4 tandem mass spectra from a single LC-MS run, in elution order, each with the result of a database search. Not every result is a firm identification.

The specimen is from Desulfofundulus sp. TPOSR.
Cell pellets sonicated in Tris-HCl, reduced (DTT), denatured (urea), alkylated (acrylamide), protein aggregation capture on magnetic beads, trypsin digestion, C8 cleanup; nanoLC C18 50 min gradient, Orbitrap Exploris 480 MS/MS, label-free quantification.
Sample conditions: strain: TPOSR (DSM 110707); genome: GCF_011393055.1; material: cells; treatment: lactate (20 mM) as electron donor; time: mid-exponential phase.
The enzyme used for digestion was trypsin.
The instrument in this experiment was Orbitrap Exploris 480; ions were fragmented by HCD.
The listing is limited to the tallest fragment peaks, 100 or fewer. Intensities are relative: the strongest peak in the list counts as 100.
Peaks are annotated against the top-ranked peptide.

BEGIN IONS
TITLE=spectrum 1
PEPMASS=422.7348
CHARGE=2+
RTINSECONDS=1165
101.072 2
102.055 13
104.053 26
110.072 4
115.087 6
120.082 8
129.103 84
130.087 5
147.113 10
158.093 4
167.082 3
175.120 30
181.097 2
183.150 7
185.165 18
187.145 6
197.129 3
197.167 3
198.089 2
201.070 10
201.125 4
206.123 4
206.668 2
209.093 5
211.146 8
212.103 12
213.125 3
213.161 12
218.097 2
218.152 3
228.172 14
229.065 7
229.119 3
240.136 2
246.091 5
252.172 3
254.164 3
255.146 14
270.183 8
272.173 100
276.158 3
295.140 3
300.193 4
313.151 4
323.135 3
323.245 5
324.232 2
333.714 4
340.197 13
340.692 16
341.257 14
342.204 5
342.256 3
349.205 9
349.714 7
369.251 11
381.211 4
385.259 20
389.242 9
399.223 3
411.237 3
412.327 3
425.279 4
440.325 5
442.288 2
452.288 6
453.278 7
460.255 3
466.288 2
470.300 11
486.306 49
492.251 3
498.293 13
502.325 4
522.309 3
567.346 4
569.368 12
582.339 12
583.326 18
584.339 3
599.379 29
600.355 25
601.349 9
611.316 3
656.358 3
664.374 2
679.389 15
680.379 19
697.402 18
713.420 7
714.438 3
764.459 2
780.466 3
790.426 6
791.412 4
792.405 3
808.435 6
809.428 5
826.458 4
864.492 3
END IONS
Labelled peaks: y1 (147.113), y2 (276.158), y3 (389.242), y4 (502.325), y5 (599.379), y5²⁺ (300.193), y6 (713.420), b2 (246.091), y1-H2O (129.103), y1-NH3 (130.087), b2-NH3 (229.065), a2 (218.097), imm(E) (102.055), imm(M) (104.053)
Interpretation: MNPLLEK
Posterior probability: 0.90
Elemental formula: C37H65N9O11S | Theoretical neutral mass: 843.4524 Da | Residues the ladder does not order: none
Probable second peptide in the scan: VKLVEPNTIPR, charge 3, m/z 422.59; its peaks: y1 (175.120), b2 (228.172), y2 (272.173), b3 (341.257), y3 (385.259), b4 (440.325), y4 (486.306), b5 (569.368), y6 (697.402), b7 (780.466)

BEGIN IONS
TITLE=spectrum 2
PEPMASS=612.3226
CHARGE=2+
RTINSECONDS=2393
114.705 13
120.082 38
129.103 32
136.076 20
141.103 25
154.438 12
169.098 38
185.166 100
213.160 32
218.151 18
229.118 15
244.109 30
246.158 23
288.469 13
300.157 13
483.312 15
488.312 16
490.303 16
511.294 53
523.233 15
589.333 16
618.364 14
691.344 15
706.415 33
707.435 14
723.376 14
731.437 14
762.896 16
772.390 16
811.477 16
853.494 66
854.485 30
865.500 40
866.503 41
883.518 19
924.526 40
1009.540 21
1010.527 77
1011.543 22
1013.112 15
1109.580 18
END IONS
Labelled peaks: no assignments
Interpretation: no confident match

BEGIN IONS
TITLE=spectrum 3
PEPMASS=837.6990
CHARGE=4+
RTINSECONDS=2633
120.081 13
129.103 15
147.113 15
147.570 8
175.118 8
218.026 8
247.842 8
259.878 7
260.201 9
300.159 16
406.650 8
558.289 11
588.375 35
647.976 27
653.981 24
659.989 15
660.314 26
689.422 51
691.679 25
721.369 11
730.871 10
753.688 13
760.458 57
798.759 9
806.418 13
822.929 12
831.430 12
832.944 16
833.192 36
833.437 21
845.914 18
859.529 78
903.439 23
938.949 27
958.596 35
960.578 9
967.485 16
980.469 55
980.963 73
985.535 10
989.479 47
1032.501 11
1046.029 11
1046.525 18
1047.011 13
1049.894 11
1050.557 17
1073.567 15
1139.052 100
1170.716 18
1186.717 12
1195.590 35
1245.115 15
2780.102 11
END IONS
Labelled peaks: no assignments
Interpretation: unassigned

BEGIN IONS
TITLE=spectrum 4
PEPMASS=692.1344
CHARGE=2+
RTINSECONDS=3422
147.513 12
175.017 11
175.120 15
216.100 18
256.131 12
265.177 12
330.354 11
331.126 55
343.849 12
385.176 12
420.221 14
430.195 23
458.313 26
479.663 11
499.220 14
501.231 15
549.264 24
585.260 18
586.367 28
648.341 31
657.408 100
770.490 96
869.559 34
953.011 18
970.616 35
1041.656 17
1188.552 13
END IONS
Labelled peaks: no assignments
Interpretation: none found
A peptide near this m/z would explain some peaks: TNDVAGDGTTTATVLAQAIVR, charge 3, m/z 692.03; its peaks: y1 (175.120), b3 (331.126), b4 (430.195), b5 (501.231), y5 (586.367), y6 (657.408), y7 (770.490), y8 (869.559)